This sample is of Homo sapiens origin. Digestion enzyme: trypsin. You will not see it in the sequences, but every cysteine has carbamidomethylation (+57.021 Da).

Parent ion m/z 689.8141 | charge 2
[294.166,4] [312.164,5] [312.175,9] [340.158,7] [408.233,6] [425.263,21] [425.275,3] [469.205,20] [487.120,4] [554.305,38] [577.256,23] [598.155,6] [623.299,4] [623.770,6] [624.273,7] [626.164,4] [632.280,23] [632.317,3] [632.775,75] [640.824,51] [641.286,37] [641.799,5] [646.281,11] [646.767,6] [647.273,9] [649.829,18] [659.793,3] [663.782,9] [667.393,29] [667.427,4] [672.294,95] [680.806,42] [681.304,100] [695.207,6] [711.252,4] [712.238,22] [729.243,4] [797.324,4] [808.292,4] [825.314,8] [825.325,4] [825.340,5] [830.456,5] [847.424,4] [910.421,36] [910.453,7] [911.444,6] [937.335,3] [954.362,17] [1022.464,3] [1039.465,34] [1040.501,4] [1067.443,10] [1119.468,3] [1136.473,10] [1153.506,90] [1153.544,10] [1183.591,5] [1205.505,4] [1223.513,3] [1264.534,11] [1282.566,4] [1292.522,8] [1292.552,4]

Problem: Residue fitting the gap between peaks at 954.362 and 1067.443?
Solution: The step is 113.081; leucine or isoleucine (L/I) has residue mass 113.084 and matches it.

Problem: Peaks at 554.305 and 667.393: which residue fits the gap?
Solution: A gap of 113.088 fits leucine or isoleucine (L/I), residue mass 113.084.

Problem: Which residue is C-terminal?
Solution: R, that is, arginine.

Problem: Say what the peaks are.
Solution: 294.17 y2-H2O, 312.16 a3, 312.18 y2, 340.16 b3, 408.23 y3-NH3, 425.26 y3, 469.21 b4, 487.12 int NEY[+79.9663], 554.31 y4, 577.26 y8++, 632.28 y9-H2O++, 632.78 y9-NH3++, 640.82 precursor-H3PO4++, 641.29 y9++, 667.39 y5, 680.81 precursor-H2O++, 681.30 precursor-NH3++, 695.21 b5-NH3, 712.24 b5, 797.32 a6, 808.29 b6-NH3, 825.31 b6, 910.42 y6, 937.34 b7-NH3, 954.36 b7, 1039.47 y7, 1067.44 b8, 1136.47 y8-NH3, 1153.51 y8, 1264.53 y9-NH3

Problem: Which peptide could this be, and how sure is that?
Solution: PQNEY[+79.9663]IELHR
Chance of being right: 99%
Competing matches: nothing close

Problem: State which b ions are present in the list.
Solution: b3, b4, b5, b6, b7 and b8.

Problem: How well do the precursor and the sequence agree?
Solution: Using the theoretical m/z of 689.8112, one obtains an error of +4.2 ppm.

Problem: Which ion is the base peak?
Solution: m/z 681.304 is labelled precursor-NH3++, which refers to the whole peptide after loss of ammonia.

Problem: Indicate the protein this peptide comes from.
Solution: Ribosome biogenesis protein NSA2 homolog (NSA2, O95478), residues 2 to 11.